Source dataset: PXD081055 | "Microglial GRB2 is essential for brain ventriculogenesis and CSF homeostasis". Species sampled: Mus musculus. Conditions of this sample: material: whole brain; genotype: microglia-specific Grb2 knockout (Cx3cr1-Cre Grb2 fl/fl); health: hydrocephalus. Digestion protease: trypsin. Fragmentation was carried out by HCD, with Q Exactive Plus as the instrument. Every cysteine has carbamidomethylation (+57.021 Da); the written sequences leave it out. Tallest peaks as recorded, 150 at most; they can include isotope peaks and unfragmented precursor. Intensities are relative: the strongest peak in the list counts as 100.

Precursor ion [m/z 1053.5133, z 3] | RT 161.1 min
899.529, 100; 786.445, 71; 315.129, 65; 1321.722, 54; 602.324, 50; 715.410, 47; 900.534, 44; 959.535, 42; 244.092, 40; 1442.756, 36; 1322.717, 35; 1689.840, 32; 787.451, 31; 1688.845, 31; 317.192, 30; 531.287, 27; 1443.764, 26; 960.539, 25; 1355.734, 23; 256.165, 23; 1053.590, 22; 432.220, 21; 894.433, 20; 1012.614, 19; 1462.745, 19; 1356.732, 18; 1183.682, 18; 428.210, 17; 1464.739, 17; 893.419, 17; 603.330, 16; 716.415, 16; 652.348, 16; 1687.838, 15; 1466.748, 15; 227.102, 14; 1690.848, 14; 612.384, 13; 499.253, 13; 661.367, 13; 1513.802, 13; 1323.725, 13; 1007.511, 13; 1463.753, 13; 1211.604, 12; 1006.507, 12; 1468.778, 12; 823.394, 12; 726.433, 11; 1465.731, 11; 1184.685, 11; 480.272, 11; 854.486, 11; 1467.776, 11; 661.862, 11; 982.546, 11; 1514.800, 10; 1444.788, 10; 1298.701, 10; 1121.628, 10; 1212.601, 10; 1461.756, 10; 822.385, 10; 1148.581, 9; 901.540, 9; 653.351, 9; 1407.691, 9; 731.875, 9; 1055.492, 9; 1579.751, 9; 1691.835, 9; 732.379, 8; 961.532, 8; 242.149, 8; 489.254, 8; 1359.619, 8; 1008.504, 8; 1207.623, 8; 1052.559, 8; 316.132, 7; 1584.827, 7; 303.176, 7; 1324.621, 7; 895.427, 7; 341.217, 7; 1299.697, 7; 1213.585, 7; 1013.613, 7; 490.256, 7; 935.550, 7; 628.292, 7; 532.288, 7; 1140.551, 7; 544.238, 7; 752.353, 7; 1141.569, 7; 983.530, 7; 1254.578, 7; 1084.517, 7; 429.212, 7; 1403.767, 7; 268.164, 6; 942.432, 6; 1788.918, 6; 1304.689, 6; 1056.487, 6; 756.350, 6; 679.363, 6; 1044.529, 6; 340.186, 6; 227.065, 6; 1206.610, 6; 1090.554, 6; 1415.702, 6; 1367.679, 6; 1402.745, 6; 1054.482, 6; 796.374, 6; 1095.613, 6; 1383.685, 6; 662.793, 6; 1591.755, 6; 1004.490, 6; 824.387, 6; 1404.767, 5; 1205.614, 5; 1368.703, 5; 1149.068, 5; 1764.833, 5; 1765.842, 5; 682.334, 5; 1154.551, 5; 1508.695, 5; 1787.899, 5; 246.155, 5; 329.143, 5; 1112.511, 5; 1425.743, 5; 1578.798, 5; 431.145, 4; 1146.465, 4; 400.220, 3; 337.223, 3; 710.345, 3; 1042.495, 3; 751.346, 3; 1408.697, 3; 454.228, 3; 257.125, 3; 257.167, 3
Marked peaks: 246.155 -> y(2) +AR, 317.192 -> y(3) +A, 432.220 -> y(4) +D, 531.287 -> y(5) +V, 602.324 -> y(6) +A, 715.410 -> y(7) +L, 786.445 -> y(8) +A, 899.529 -> y(9) +L, 1012.614 -> y(10) +I, 1183.682 -> y(12) +GN, 1298.701 -> y(13) +D, 1355.734 -> y(14) +G, 1442.756 -> y(15) +S, 1513.802 -> y(16) +A, 1584.827 -> y(17) +A, 1425.743 -> y(15)-NH3, 1055.492 -> b(10)-NH3, 256.165 -> int. ALA, 329.143 -> int. AEQ, 341.217 -> int. NIL, 257.167 -> int. ALA 13C, 532.288 -> y(5) 13C, 603.330 -> y(6) 13C, 716.415 -> y(7) 13C, 787.451 -> y(8) 13C, 900.534 -> y(9) 13C, 901.540 -> y(9) 13C2, 1013.613 -> y(10) 13C, 1056.487 -> b(10)-NH3 13C, 1184.685 -> y(12) 13C, 1299.697 -> y(13) 13C, 1356.732 -> y(14) 13C, 1443.764 -> y(15) 13C, 1514.800 -> y(16) 13C
Best hit: QALAEQCLSALTQCAASGDGNILALAVDAAR (strong, 90%)
Chemical formula: C130H220N40O47S2 | Monoisotopic mass: 3157.5496 Da | Precursor mass error: -10.0 ppm | Intensity explained: 38% | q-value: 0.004 | From protein: Methylmalonyl-CoA mutase, mitochondrial (Mmut, P16332) | Location: 525-555 | Protein's organism: Mus musculus | Neutral mass: 3157.518 Da | Stretches of unproven order: Q1-C14, G20-N21, A30-R31